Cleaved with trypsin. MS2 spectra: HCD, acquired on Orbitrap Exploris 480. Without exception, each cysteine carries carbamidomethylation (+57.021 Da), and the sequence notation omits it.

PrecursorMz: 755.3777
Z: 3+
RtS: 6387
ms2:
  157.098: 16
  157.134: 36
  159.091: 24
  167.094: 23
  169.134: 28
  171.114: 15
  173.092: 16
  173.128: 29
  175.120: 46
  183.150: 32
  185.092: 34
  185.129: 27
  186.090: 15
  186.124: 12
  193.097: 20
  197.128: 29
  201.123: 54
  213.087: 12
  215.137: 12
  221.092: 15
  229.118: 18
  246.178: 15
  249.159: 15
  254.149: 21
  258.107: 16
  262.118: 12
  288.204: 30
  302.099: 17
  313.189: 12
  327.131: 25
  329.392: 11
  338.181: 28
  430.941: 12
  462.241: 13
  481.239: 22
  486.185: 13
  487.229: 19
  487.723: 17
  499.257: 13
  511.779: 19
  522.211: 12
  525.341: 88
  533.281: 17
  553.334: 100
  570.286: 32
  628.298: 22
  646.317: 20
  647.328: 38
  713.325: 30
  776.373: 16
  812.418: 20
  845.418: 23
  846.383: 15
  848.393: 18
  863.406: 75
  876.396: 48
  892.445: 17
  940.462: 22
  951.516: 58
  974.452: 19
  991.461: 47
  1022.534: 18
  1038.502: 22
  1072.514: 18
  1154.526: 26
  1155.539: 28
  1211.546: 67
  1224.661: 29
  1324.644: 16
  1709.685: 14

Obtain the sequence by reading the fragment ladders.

The precursor ion (m/z 755.3777, charge 3+) has a neutral mass of 2263.111 Da.

y ladder from the C-terminus, baseline water + proton = 19.018:
y1 175.120: +156.102 = R
y3 462.241: +287.121 = a gap that fits T + W (order open)
y4 533.281: +71.040 = A
y5 647.328: +114.047 = N
y6 776.373: +129.045 = E
y7 863.406: +87.033 = S
y8 991.461: +128.055 = Q
y9 1154.526: +163.065 = Y
y10 1211.546: +57.020 = G
y11 1324.644: +113.098 = L/I
Subtracting the last y ion from MH+: 939.47 = unidentified residues

b series read N-terminus first; origin at a proton (1.007):
b2 185.129: +184.122 = a gap that fits A + L/I (order open)
b3 313.189: +128.060 = Q
b 499.257: +186.068 = a gap that fits W, or A + D, or E + G (order open)
b 570.286: +71.029 = A
b 812.418: +242.132 = a gap that fits E + L/I, or K + N (order open)
b 940.462: +128.044 = Q

Result: <gap 184.122>Q<gap 186.068>A<gap 242.132>QLGYQSENA<gap 287.121>R, incomplete where a mass is shown. Read L as L or I.

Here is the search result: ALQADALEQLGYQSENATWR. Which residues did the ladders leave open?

The gap of 184.122 is AL, calculated 184.121.
The gap of 186.068 is AD, calculated 186.064.
The gap of 242.132 is LE, calculated 242.127.
The gap of 287.121 is TW, calculated 287.127.
The whole peptide comes to 2263.087 Da, against 2263.111 measured.

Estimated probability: 0.90
Ion assignments:
a2+: 157.134
imm W: 159.091
y1+: 175.120
b2+: 185.129
int. ADA: 258.107
b3+: 313.189
y3+: 462.241
b5-H2O+: 481.239
y8-H2O++: 487.229
y8-NH3++: 487.723
b5+: 499.257
y4+: 533.281
b6+: 570.286
y5+: 647.328
y6+: 776.373
b8+: 812.418
y7-NH3+: 846.383
y7+: 863.406
b9+: 940.462
y8-NH3+: 974.452
y8+: 991.461
y9+: 1154.526
y9+ 13C: 1155.539
y10+: 1211.546
y11+: 1324.644